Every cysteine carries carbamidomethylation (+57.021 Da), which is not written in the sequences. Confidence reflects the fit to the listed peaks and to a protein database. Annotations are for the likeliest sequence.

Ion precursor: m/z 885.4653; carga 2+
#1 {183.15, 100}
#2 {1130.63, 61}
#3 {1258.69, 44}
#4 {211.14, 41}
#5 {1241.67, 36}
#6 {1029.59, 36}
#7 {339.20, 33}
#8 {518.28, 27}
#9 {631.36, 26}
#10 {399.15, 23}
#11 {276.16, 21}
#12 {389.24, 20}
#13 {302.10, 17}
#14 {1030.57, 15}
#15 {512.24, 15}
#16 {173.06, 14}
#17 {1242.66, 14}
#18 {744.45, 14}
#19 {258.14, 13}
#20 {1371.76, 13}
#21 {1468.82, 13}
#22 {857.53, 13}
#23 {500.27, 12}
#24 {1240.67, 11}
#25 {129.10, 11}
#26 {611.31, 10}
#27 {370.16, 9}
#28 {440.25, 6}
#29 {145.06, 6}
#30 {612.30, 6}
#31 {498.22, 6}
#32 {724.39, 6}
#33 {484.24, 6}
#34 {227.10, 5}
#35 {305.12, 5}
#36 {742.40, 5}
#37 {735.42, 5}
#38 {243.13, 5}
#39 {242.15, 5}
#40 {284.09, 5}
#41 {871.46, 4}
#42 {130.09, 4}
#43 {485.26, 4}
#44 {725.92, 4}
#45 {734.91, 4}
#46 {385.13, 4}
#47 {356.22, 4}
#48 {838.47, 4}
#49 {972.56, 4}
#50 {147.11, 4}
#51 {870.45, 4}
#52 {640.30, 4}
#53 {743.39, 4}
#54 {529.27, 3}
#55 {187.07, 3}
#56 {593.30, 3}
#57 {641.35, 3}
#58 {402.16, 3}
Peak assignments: int PI-CO 183.15 | y10 1130.63 | y11 1258.69 | int PI 211.14 | y11-NH3 1241.67 | y9 1029.59 | int PIQ 339.20 | y4 518.28 | y5 631.36 | b4 399.15 | y2 276.16 | y3 389.24 | b3 302.10 | b5 512.24 | b2 173.06 | y6 744.45 | y2-H2O 258.14 | y12 1371.76 | y13 1468.82 | y7 857.53 | y4-H2O 500.27 | y11-H2O 1240.67 | y1-H2O 129.10 | int PIQT 440.25 | a2 145.06 | a6 612.30 | a5 484.24 | int EP 227.10 | y13²⁺ isotope 735.42 | int LE 243.13 | int IQ 242.15 | b3-H2O 284.09 | y1-NH3 130.09 | int LEIE 485.26 | y13-H2O²⁺ 725.92 | y13²⁺ 734.91 | int LLE 356.22 | y8 972.56 | y1 147.11 | b6 640.30 | int GE 187.07 | int QTGD 402.16
First choice: N[Deamidated]GEPIQTGDLLLEIEK, near certain
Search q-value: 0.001
Protein match: Pyruvate carboxylase (pyc, Q9KWU4)
Residues: 1132-1147
Organism: Bacillus subtilis
Measured neutral mass: 1768.916 Da

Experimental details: The material is from Bacillus subtilis subsp. subtilis str. 168. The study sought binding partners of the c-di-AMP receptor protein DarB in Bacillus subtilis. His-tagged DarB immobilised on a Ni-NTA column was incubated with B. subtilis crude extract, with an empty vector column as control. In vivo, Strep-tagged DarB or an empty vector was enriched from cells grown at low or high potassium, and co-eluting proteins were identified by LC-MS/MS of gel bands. Experimental condition: strain: 168; material: affinity pull-down eluate; extract: SDS-PAGE gel band, in-gel trypsin digest. Enzyme: trypsin. Tandem mass spectra were obtained by HCD.